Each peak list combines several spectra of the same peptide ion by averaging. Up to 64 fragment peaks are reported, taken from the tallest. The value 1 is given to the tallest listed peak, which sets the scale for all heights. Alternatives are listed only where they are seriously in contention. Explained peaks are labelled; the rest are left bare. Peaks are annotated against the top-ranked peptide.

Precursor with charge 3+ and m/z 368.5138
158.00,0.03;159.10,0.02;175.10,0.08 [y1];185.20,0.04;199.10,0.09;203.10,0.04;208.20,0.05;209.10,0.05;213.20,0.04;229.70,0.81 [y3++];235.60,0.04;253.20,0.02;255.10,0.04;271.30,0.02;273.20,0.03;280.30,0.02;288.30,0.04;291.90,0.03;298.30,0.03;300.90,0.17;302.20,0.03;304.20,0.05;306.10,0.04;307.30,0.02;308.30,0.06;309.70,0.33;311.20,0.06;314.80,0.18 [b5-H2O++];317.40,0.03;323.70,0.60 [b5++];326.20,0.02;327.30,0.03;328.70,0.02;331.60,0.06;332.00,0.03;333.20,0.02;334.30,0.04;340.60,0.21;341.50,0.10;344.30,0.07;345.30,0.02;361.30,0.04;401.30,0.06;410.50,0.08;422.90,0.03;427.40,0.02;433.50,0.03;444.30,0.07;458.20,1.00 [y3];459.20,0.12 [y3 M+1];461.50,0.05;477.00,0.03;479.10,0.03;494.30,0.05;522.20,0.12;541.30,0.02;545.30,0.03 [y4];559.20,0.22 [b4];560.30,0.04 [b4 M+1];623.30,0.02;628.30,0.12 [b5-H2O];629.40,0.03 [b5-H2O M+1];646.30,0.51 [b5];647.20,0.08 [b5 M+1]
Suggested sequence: KWEDSPWR
Estimated confidence: 0.99
Not ruled out: none close
Modifications: none | Molecular formula: C51H70N14O14 | Calculated mass: 1102.5196 Da | Matched intensity: 58% | Stretches of unproven order: K1-D4, P6-W7

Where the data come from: Species of origin: Escherichia coli. Fragmentation technique: CID. Low-resolution MS/MS; allow 0.5 m/z on fragment masses.